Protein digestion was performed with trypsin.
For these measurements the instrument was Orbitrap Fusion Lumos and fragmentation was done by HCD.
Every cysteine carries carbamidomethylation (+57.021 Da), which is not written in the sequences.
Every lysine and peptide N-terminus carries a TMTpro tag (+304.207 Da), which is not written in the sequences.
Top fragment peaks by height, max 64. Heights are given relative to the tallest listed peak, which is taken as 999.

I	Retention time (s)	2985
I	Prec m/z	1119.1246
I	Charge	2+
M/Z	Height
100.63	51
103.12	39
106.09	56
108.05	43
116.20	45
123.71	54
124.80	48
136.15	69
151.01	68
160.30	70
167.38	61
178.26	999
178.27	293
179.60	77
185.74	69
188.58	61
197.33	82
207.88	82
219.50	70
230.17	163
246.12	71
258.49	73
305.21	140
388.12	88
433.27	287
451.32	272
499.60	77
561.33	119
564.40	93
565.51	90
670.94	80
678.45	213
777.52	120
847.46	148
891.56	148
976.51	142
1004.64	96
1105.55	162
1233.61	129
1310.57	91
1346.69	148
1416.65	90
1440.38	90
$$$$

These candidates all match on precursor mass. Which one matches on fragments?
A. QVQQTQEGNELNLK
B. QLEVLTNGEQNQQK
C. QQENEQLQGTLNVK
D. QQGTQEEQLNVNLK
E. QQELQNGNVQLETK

Choice D, QQGTQEEQLNVNLK.

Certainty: 0.99
What each peak is:
cleaved tag	305.21
b1	433.27
y1	451.32
b2	561.33
y2	564.40
y3	678.45
y4	777.52
b5	847.46
y5	891.56
b6	976.51
y6	1004.64
b7	1105.55
b8	1233.61
b9	1346.69